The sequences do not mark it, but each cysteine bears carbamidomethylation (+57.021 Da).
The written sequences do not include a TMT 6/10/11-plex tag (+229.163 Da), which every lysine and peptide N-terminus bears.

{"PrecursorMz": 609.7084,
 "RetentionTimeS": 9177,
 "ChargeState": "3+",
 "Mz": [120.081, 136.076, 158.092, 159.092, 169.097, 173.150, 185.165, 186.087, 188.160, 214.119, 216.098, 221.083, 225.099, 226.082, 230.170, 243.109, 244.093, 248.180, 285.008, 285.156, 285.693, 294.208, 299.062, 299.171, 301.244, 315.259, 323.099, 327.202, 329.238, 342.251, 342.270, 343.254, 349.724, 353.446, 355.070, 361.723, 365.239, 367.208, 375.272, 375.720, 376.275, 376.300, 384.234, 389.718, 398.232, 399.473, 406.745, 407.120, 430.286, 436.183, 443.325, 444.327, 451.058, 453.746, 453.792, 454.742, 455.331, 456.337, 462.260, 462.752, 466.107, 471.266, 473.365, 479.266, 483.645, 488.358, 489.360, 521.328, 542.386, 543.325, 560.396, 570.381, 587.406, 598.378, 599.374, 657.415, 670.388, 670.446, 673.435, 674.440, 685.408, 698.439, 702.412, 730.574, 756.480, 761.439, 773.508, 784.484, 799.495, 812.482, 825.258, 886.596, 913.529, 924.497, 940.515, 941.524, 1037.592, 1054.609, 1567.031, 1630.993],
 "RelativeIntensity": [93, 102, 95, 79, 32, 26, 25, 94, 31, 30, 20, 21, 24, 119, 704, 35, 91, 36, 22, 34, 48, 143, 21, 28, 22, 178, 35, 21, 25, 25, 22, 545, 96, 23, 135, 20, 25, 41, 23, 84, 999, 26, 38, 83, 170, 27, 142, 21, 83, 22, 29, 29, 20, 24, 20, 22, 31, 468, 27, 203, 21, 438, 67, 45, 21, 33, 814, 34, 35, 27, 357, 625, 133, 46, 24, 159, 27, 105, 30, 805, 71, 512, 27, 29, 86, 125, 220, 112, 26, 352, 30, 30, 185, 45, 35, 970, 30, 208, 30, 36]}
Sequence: ILNQNELVNALK, secure, 99%
Elemental formula: C76[13C]8H145N19[15N]2O23
Matched intensity: 71%
Bond coverage: 11 of 11
Source protein: EGF domain-specific O-linked N-acetylglucosamine transferase (EOGT, Q5NDL2)
Taxon: Homo sapiens
Observed mass: 1826.103 Da
Order taken from the database: none
Peak labels:
158.092  int. NA-CO
186.087  int. NA
214.119  int. VN
216.098  int. NE-CO
226.082  int. NE-H2O
230.170  cleaved tag
243.109  int. NQ
244.093  int. NE
285.156  int. VNA
299.171  int. NAL
315.259  a1
327.202  int. LVN
343.254  b1
376.275  y1
456.337  b2
489.360  y2
542.386  a3
560.396  y3
570.381  b3
657.415  y4-NH3
670.446  a4
674.440  y4
698.439  b4
756.480  y5-NH3
773.508  y5
784.484  a5
812.482  b5
886.596  y6
913.529  a6
924.497  b6-NH3
941.524  b6
1037.592  b7-NH3
1054.609  b7

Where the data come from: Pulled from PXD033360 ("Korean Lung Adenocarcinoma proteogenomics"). The biological material was derived from Homo sapiens. Conditions of this sample: material: lung tissue; clinical group: never-smoker lung adenocarcinoma without EGFR or ALK alteration; extract: tryptic peptides, high-pH reversed-phase fraction, global proteome; fraction: 12. The digestion used trypsin. Acquired on Q Exactive with HCD.